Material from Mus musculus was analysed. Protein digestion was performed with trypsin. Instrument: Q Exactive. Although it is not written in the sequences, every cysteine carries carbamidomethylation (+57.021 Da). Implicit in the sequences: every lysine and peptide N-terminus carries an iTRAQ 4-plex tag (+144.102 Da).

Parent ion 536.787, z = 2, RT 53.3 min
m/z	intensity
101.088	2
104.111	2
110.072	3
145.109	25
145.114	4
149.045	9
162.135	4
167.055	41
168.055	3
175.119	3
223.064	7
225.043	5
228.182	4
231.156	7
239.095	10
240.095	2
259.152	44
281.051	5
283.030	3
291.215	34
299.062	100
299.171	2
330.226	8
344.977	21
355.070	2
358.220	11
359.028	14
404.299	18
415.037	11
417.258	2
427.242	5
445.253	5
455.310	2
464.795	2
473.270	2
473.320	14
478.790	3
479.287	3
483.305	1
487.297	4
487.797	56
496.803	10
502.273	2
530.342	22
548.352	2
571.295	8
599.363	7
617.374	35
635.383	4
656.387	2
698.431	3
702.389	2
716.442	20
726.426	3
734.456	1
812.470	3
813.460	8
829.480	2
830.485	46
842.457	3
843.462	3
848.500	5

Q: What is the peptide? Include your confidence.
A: NVSGS(ph)LK
Chance of being right: 98%

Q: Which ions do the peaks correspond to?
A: cleaved tag 145.109; a1 231.156; b1 259.152; y1 291.215; a2 330.226; b2 358.220; y2 404.299; a3 417.258; b3-H2O 427.242; b3 445.253; y3-H3PO4 473.320; parent-H3PO4++ 487.797; b4 502.273; y4-H3PO4 530.342; y3 571.295; y5-H3PO4 617.374; y6-H3PO4 716.442

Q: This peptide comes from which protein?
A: Serine/threonine-protein kinase 4 (Stk4, Q9JI11), residues 414 to 420.

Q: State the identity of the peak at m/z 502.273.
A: It is b4 at m/z 502.273: the first 4 residues (NVSG), charge 1+.

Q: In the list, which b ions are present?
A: b1, b2, b3 and b4.

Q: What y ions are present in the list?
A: y1, y2 and y3.